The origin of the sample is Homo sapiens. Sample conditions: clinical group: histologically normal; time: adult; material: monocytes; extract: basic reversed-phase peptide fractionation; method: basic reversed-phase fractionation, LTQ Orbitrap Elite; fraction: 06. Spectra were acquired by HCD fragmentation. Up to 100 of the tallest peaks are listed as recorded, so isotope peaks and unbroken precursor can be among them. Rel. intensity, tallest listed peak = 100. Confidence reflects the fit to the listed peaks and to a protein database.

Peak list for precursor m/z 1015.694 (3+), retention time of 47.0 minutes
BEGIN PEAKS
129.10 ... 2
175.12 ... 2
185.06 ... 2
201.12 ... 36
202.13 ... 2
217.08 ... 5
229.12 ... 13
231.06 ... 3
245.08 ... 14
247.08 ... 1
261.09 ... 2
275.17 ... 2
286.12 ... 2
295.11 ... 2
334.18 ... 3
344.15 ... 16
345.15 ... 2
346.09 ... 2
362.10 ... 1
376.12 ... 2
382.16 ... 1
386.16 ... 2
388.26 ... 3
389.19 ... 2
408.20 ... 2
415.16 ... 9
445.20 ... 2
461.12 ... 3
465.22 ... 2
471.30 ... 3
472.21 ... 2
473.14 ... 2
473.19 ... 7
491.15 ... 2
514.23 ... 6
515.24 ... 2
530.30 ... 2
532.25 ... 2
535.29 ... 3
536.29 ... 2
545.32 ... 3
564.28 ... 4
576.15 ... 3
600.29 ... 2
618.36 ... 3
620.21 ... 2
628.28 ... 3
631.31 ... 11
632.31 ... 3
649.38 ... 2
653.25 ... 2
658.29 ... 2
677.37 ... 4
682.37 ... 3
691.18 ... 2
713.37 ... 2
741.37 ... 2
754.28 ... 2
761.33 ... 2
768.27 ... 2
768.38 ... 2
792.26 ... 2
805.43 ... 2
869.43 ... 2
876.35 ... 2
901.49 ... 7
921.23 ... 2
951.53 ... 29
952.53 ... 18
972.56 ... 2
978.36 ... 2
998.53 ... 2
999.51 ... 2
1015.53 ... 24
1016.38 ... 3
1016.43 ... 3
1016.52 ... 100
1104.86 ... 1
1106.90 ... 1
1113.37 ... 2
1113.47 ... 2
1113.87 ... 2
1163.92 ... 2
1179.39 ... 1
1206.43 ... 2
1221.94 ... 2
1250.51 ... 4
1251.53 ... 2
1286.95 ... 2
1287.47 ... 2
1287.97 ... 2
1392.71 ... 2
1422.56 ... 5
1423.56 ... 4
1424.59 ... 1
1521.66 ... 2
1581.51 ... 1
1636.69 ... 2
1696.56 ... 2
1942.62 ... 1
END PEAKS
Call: DLDEMDDDDDDDDVGDHDDDHPGMEVV, probability 99%
PTMs: none | Matched intensity: 29% | From protein: 116 kDa U5 small nuclear ribonucleoprotein component (EFTUD2, Q15029) | Organism: Homo sapiens | Precursor neutral mass: 3044.060 Da
Peak annotations: 201.12: a2 | 202.13: a2 M+1 | 229.12: b2 | 286.12: internal PGM | 344.15: b3 | 345.15: b3 M+1 | 346.09: internal DDD | 362.10: internal MDD | 376.12: internal DEM | 445.20: a4 | 461.12: internal DDDD | 473.19: b4 | 491.15: internal DEMD | 631.31: y6 | 632.31: y6 M+1 | 761.33: y14^2 | 768.38: y7 | 876.35: y16^2 | 1113.47: y10 | 1163.92: y21^2 | 1179.39: b10 | 1250.51: y11 | 1286.95: y23^2 | 1287.47: y23^2 M+1 | 1287.97: y23^2 M+2 | 1422.56: y13 | 1423.56: y13 M+1 | 1521.66: y14 | 1636.69: y15